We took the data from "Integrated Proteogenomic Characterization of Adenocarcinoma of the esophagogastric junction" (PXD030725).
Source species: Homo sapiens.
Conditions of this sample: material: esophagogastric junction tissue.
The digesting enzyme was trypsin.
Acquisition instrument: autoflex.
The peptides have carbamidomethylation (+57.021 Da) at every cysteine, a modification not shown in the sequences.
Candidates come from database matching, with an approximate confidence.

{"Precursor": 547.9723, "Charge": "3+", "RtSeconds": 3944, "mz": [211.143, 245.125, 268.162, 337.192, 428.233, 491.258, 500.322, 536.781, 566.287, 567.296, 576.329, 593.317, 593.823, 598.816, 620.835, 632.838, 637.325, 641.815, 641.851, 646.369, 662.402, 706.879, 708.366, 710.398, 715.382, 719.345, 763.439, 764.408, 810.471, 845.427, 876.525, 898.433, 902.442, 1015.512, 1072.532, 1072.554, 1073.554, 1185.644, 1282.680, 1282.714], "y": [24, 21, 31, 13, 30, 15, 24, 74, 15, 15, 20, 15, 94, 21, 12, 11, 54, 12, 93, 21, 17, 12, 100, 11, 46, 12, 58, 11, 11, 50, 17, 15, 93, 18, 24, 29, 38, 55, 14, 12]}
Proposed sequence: VLFPLGLGHAAEYVR 0.99
PTMs: none | Elemental formula: C78H120N20O19 | Calculated monoisotopic mass: 1640.9039 Da | Error: -5.3 ppm | Intensity explained: 61% | Protein: Ubiquinone biosynthesis monooxygenase COQ6, mitochondrial (COQ6, Q9Y2Z9) | Location: 344-358 | Species: Homo sapiens | Precursor neutral mass: 1640.895 Da | Residues whose order the peaks leave open: V1-L2, E12-R15
Ions assigned:
566.287  y4
637.325  y5
708.366  y6
845.427  y7
902.442  y8
1015.512  y9
1072.554  y10
536.781  y10^2
1185.644  y11
593.317  y11^2
1282.680  y12
641.851  y12^2
428.233  y12^3
715.382  y13^2
632.838  y12-H2O^2
706.879  y13-NH3^2
211.143  internal-PL
1073.554  y10 isotope